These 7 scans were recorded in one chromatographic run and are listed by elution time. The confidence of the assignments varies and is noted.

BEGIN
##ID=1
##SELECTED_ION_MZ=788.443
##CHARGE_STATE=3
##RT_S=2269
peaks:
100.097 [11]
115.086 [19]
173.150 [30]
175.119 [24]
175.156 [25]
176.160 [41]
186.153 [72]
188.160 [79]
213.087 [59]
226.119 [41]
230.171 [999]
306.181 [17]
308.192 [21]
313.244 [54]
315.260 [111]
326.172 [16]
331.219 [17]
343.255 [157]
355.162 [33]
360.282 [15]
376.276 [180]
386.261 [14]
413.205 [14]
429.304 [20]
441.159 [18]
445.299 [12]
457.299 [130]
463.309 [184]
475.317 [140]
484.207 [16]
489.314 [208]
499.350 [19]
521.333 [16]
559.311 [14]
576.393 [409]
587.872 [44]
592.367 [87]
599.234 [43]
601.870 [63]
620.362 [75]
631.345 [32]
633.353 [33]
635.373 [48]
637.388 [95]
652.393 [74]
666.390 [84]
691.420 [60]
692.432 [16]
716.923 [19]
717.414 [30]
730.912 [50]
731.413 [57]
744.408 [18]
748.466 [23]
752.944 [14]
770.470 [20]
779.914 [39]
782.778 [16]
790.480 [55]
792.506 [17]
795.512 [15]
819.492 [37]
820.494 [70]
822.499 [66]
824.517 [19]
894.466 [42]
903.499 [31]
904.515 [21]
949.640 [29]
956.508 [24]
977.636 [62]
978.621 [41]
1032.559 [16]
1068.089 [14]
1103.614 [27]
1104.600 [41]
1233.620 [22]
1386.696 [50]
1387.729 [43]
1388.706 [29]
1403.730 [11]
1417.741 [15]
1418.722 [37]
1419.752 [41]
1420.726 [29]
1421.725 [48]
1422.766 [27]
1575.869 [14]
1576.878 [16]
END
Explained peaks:
- 213.087: int(DP)
- 226.119: int(PQ)
- 230.171: cleaved tag
- 315.260: a1+
- 326.172: int(PDL)
- 343.255: b1+
- 355.162: int(PQE)
- 376.276: y1+
- 413.205: int(PDLS)
- 429.304: a2+
- 445.299: y2-H2O+
- 457.299: b2+
- 463.309: y2+
- 484.207: int(PQEE)
- 489.314: b4++
- 521.333: int(YK[TMT6plex])
- 576.393: y3+
- 592.367: a3+
- 599.234: int(PQEED)
- 601.870: b6++
- 620.362: b3+
- 635.373: int(NYK[TMT6plex])
- 666.390: b7++
- 691.420: y4+
- 730.912: b8++
- 731.413: b8++ M+1
- 779.914: b9-NH3++
- 894.466: b11++
- 903.499: y6+
- 1386.696: y10+
Shortlist: {"[TMT6plex]-LNYK[TMT6plex]PQEEDPDLSK[TMT6plex]": 0.75}

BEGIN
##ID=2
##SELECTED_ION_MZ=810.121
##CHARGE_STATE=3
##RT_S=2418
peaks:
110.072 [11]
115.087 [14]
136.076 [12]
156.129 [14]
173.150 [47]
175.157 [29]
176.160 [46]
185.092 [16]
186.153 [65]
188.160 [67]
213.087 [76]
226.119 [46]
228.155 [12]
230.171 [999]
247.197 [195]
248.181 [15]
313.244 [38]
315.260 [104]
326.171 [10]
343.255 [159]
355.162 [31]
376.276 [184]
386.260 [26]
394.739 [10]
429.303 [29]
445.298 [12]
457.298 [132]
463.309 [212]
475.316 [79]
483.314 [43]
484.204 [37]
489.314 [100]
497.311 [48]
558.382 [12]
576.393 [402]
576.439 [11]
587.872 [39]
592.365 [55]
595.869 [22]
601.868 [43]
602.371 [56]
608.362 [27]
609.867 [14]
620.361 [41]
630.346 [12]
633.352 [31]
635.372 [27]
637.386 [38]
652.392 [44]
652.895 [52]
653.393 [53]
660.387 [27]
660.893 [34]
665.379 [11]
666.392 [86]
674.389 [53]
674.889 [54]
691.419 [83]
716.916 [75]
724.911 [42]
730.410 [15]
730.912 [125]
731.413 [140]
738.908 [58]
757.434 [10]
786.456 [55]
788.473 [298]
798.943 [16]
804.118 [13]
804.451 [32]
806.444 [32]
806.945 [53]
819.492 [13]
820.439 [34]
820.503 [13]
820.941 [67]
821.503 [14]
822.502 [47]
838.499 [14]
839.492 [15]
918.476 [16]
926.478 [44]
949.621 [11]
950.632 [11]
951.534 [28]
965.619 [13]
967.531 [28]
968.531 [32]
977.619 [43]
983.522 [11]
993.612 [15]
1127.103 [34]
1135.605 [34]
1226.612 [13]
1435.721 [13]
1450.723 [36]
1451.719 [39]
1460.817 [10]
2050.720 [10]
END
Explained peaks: none
Shortlist: unassigned

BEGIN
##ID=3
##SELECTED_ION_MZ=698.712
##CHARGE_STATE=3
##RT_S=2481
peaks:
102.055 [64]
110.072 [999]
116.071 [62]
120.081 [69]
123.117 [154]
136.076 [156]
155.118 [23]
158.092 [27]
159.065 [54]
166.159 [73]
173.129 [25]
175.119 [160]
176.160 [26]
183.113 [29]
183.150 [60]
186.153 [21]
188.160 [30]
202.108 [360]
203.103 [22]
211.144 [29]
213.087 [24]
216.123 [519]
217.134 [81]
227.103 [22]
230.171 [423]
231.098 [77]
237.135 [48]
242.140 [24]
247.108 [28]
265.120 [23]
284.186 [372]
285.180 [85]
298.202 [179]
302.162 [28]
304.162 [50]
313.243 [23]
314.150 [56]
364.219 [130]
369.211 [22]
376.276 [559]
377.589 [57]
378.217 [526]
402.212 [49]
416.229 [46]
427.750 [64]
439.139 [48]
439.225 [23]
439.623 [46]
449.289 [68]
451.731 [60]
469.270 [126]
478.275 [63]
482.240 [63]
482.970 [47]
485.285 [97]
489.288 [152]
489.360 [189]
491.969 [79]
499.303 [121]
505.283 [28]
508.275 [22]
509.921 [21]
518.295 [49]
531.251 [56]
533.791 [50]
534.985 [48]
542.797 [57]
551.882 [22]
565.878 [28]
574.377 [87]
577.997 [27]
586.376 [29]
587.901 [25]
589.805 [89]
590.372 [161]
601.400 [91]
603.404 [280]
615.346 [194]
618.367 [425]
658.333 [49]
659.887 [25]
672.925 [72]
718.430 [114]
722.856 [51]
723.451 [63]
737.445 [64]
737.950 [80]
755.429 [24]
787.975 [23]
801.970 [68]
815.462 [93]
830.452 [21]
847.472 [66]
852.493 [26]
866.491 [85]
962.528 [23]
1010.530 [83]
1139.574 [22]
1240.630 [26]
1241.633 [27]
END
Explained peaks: none
Shortlist: no confident match

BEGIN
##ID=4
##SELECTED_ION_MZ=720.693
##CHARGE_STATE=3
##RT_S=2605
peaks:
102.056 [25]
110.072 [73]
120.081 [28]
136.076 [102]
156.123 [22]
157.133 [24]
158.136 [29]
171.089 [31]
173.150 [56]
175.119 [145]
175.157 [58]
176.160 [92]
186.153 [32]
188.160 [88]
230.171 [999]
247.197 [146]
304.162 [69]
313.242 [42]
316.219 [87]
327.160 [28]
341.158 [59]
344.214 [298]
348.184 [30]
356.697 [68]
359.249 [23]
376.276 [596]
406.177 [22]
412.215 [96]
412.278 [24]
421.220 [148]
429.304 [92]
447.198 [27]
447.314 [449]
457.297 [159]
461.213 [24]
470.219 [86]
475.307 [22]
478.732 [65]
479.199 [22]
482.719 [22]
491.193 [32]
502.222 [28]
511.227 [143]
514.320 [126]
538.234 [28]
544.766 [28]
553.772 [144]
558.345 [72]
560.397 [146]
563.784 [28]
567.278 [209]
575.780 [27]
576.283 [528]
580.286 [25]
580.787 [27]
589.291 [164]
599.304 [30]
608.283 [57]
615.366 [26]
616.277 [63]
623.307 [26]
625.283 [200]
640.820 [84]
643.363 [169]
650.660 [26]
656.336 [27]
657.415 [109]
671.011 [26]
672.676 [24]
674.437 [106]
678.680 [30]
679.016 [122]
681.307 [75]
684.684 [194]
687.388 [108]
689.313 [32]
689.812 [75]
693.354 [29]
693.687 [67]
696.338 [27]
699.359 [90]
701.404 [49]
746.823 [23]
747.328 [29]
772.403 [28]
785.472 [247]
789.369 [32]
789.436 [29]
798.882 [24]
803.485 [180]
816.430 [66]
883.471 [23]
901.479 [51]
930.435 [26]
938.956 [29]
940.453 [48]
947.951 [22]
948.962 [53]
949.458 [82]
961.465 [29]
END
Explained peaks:
- 102.056: imm. E
- 230.171: cleaved tag
- 316.219: a1+
- 344.214: b1+
- 359.249: y1-NH3+
- 376.276: y1+
- 429.304: a2+
- 447.314: y2+
- 457.297: b2+
- 470.219: y6-NH3++
- 478.732: y6++
- 558.345: b3+
- 560.397: y3+
- 563.784: y8++
- 599.304: y9++
- 657.415: y4-NH3+
- 674.437: y4+
- 687.388: b4+
- 699.359: p-CH4SO+++
- 785.472: y5-H2O+
- 803.485: y5+
- 816.430: b5+
Shortlist: {"[TMT6plex]-NLTEEM[Oxidation]AGLDENIAK[TMT6plex] + a calcium ion in place of two protons (+37.947 Da) (site open)": 0.90}

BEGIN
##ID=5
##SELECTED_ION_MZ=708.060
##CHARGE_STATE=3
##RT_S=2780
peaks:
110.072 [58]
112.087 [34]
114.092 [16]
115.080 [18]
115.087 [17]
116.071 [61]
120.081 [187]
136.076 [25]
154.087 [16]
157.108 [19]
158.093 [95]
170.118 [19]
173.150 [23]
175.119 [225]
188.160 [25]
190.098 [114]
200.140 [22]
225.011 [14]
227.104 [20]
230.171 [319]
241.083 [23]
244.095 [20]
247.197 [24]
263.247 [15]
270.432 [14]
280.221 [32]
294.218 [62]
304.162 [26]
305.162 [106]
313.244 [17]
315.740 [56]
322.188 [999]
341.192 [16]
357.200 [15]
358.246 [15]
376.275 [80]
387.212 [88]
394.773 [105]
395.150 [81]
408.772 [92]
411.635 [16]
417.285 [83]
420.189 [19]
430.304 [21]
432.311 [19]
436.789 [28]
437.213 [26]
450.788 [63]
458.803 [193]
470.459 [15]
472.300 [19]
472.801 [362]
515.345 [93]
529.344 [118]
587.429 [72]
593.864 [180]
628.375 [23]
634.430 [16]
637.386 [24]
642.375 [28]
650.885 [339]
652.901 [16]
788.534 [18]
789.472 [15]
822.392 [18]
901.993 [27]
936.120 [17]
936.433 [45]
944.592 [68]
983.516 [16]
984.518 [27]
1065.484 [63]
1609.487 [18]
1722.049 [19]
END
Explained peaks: none
Shortlist: no peptide assigned

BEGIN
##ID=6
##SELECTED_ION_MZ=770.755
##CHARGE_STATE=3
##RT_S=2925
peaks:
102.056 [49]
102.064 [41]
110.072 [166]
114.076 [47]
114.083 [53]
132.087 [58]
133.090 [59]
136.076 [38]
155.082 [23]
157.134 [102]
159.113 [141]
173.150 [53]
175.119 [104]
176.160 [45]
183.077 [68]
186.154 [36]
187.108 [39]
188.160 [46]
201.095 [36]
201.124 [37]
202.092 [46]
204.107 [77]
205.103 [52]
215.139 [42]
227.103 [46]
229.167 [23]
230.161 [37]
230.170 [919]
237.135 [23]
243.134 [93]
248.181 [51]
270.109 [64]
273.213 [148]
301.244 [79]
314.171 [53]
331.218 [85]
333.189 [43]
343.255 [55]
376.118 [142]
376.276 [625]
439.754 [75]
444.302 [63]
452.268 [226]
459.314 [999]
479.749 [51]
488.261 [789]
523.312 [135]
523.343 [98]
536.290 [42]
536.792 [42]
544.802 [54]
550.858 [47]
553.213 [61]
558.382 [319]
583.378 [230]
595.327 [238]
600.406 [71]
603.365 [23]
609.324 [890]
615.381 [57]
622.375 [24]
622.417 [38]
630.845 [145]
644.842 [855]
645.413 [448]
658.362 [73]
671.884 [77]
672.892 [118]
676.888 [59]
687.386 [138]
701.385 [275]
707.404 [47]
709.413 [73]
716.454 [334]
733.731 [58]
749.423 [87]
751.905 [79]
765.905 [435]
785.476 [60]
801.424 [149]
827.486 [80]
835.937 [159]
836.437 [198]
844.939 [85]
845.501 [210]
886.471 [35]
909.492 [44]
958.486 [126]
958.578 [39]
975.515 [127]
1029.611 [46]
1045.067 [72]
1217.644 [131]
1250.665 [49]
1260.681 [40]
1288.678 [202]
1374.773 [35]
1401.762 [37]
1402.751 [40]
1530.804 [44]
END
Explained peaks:
- 102.056: imm. E
- 159.113: int(SV-CO)
- 187.108: int(SV)
- 215.139: int(IE-CO)
- 230.170: cleaved tag
- 243.134: int(IE)
- 314.171: int(IEA)
- 331.218: b1+
- 376.118: int(PM[Dioxidation]D)
- 376.276: y1+
- 444.302: b2+
- 459.314: y2-CH4SO+
- 479.749: b6-NH3++
- 488.261: b6++
- 523.312: y2+
- 536.290: b7-NH3++
- 536.792: b7-NH3++ M+1
- 544.802: b7++
- 558.382: y3-CH4SO+
- 583.378: b3-NH3+
- 600.406: b3+
- 609.324: b8++
- 622.375: y3+
- 644.842: b9++
- 645.413: y4-CH4SO+
- 701.385: b10++
- 709.413: y4+
- 716.454: y5-CH4SO+
- 749.423: p-CH4SO+++
- 765.905: b11++
- 801.424: b12++
- 835.937: b13-H2O++
- 836.437: b13-H2O++ M+1
- 844.939: b13++
- 909.492: y6+
- 958.486: b6-NH3+
- 958.578: y7-CH4SO+
- 975.515: b6+
- 1029.611: y8-CH4SO+
- 1217.644: b8+
- 1260.681: a9+
- 1288.678: b9+
- 1401.762: b10+
- 1530.804: b11+
Shortlist: {"[TMT6plex]-TIRPM[Dioxidation]DIEAIEASVM[Oxidation]K[TMT6plex]": 0.85}
Monoisotopic mass: 2309.2376 Da; Bond coverage: 13 of 15; Taxon: Mus musculus

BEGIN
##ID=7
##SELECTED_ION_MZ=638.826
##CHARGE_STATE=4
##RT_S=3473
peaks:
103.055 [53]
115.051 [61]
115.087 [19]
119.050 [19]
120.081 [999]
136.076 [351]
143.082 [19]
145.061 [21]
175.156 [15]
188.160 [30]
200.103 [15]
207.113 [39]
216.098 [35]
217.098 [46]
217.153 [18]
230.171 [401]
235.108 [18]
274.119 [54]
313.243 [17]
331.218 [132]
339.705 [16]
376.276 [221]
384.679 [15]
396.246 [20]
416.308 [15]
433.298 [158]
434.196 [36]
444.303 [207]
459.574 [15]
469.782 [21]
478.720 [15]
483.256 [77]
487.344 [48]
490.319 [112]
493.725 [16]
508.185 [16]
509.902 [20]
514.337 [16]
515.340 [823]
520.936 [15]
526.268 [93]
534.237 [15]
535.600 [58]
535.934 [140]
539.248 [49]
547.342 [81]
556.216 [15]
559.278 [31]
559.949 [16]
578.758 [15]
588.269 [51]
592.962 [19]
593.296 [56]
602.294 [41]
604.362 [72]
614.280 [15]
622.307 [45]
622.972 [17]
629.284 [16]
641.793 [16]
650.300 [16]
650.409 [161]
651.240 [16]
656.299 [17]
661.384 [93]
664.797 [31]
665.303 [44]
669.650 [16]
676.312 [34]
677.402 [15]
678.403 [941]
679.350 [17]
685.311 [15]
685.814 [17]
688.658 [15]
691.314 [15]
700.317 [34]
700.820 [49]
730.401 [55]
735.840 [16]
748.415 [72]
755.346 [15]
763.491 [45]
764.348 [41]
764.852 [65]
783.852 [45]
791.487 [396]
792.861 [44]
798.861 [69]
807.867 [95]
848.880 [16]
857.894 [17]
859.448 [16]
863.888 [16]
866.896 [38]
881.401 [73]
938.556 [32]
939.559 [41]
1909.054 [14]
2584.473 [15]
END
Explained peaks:
- 115.051: int(GG)
- 115.087: int(AA-CO)
- 120.081: imm. F
- 136.076: imm. Y
- 143.082: int(AA)
- 145.061: int(SG)
- 200.103: int(GAA)
- 207.113: int(AY-CO)
- 216.098: int(SGA)
- 217.153: y2++
- 230.171: cleaved tag
- 235.108: int(AY)
- 331.218: b1+
- 376.276: y1+
- 416.308: a2+
- 433.298: y2+
- 444.303: b2+
- 487.344: a3+
- 490.319: y3+
- 515.340: b3+
- 547.342: y4+
- 604.362: y5+
- 629.284: y12++
- 650.409: a4+
- 661.384: y6+
- 664.797: y13++
- 665.303: y13++ M+1
- 678.403: b4+
- 691.314: y14-H2O++
- 700.317: y14++
- 700.820: y14++ M+1
- 730.401: y7-H2O+
- 735.840: y15++
- 748.415: y7+
- 755.346: y16-H2O++
- 763.491: a5+
- 764.348: y16++
- 764.852: y16++ M+1
- 791.487: b5+
- 798.861: y17-H2O++
- 807.867: y17++
- 859.448: y8-H2O+
- 881.401: y18++
- 938.556: b6+
Shortlist: {"[TMT6plex]-TLAYLFSGAAAAAEAESGGGGGK[TMT6plex] plus a calcium ion in place of two protons (+37.947 Da), site not determined": 0.90}
Taxon: Mus musculus

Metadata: The sample analysed here came from Mus musculus. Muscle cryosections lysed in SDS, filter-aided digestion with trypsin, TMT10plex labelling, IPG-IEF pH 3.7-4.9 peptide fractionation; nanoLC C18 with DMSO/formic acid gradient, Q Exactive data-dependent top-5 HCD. Peptides were produced with trypsin as the protease. The instrument in this experiment was Q Exactive; ions were fragmented by HCD.